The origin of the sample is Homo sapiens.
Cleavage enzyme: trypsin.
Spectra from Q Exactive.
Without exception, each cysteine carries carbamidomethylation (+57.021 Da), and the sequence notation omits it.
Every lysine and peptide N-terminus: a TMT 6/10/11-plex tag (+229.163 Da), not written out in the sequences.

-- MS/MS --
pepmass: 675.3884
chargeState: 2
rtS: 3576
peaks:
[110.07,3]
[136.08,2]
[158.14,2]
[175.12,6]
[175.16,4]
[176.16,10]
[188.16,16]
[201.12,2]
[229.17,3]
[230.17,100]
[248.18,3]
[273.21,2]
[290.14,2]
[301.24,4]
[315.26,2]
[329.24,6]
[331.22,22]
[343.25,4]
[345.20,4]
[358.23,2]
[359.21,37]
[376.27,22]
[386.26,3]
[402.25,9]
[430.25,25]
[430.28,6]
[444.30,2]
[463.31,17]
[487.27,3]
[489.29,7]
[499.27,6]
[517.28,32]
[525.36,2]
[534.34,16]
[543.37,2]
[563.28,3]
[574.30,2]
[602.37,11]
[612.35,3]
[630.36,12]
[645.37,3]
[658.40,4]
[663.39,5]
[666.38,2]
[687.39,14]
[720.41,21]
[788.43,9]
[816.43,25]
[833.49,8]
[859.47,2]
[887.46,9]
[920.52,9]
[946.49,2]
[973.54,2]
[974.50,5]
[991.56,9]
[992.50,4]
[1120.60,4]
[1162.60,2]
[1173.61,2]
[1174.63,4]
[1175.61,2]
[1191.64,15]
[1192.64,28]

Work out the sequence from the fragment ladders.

The precursor's neutral mass is 1348.762 Da, given m/z 675.3884 and charge 2+.

y series, C-terminal end first, starting from the mass of water plus a proton (19.018):
y1 376.27: +357.25 = K(+229.16)
y2 463.31: +87.04 = S
y3 534.34: +71.03 = A
y4 663.39: +129.05 = E
y5 720.41: +57.02 = G
y6 833.49: +113.08 = L/I
y7 920.52: +87.03 = S
y8 991.56: +71.04 = A
Step from the final y ion to the whole peptide (MH+): 358.21 = E with the terminal +229.16

b-ion series, N-terminus onward, starting at 1.007 (a proton):
b1 359.21: +358.20 = E with the terminal +229.16
b2 430.25: +71.04 = A
b3 517.28: +87.03 = S
b4 630.36: +113.08 = L/I
b5 687.39: +57.03 = G
b6 816.43: +129.04 = E
b7 887.46: +71.03 = A
b8 974.50: +87.04 = S
From the final b ion to the full peptide (MH+, water subtracted): 357.26 = K(+229.16)

Spectrum assigned to EASLGEASK (calc. 1348.760 Da). The mass differences alone cannot distinguish L from I.

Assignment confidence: 99%
Fragment assignments: 230.17 is intact tag; 359.21 is b1; 517.28 is b3; 816.43 is b6; 430.25 is b2; 376.27 is y1; 331.22 is a1; 720.41 is y5; 463.31 is y2; 534.34 is y3; 687.39 is b5; 630.36 is b4; 602.37 is a4; 402.25 is a2; 788.43 is a6; 920.52 is y7; 887.46 is b7; 991.56 is y8; 833.49 is y6; 489.29 is a3; 499.27 is b3-H2O; 663.39 is y4; 974.50 is b8; 612.35 is b4-H2O; 645.37 is y4-H2O; 859.47 is a7; 666.38 is prec-H2O^2; 201.12 is internal SL